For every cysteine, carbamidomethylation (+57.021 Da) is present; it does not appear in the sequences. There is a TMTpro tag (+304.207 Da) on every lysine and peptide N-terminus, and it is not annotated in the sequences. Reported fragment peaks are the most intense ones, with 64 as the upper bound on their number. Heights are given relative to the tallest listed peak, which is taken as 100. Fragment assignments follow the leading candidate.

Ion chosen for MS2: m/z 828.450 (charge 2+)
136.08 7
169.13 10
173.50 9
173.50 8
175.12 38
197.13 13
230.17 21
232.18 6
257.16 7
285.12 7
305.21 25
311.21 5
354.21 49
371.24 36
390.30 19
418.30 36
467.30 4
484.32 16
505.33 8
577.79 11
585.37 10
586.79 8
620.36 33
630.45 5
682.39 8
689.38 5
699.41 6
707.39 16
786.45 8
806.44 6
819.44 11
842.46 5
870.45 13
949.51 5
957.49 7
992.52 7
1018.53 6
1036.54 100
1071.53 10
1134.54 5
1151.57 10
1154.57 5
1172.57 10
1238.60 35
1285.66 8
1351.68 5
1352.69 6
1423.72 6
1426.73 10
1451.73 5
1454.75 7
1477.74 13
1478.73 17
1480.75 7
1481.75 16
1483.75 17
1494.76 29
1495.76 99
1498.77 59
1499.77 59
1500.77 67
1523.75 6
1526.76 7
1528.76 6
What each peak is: 175.12 y1 +R, 371.24 y3 +PV, 484.32 y4 +L, 585.37 y5 +T, 699.41 y6 +N, 786.45 y7 +S, 949.51 y8 +Y, 1036.54 y9 +S, 1151.57 y10 +D, 1238.60 y11 +S, 418.30 b1 +L, 505.33 b2 +S, 620.36 b3 +D, 707.39 b4 +S, 870.45 b5 +Y, 957.49 b6 +S, 1071.53 b7 +N, 1172.57 b8 +T, 1285.66 b9 +L, 257.16 y2-NH3, 354.21 y3-NH3, 467.30 y4-NH3, 682.39 y6-NH3, 1018.53 y9-H2O, 1134.54 y10-NH3, 689.38 b4-H2O, 1154.57 b8-H2O, 390.30 a1, 842.46 a5, 819.44 p-H2O++, 169.13 internal PV-CO, 197.13 internal PV, 136.08 immonium Y, 305.21 tag ion
Interpretation: LSDSYSNTLPVR
Confidence: 99%
Other contenders: n/a
PTMs: only the fixed ones; Molecular formula: C66[13C]7H119N17[15N]2O24; Theoretical neutral mass: 1654.8851 Da; Organism: Rattus norvegicus; Order taken from the database: P10-V11

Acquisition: This one is from Rattus norvegicus. Proteolytic enzyme: trypsin. Instrument and fragmentation method: Orbitrap Fusion, HCD.